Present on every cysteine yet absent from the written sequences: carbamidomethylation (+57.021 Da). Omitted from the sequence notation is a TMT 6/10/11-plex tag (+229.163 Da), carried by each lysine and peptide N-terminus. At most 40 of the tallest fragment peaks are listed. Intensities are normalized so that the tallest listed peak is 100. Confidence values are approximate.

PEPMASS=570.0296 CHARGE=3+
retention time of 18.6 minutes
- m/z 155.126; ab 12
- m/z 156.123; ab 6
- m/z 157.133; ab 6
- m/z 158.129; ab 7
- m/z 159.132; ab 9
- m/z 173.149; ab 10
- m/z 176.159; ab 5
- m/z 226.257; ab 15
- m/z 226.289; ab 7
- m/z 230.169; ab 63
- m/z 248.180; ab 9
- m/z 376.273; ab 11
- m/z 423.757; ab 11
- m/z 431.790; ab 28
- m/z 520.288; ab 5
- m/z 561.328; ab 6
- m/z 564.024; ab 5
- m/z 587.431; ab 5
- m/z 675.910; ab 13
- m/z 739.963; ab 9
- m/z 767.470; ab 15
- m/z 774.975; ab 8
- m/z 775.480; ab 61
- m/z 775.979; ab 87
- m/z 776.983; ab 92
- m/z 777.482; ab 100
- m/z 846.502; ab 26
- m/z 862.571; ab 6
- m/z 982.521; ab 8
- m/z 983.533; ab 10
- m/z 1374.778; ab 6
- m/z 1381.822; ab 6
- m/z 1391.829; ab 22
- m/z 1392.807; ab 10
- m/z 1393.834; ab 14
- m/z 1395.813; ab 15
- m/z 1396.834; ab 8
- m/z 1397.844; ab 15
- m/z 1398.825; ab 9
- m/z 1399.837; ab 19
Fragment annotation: y1 (376.273); y3 (862.571); y3^2+ (431.790); y6^2+ (561.328); b4 (846.502); b4^2+ (423.757); precursor-18^3+ (564.024); intact tag (230.169)
Interpretation: KGSDEKK, probability 80% or none of these, probability 20%

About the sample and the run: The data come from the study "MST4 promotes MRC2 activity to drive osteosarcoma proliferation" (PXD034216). Material from Homo sapiens was analysed. Protease: trypsin. Recorded with HCD fragmentation (instrument: Orbitrap Fusion).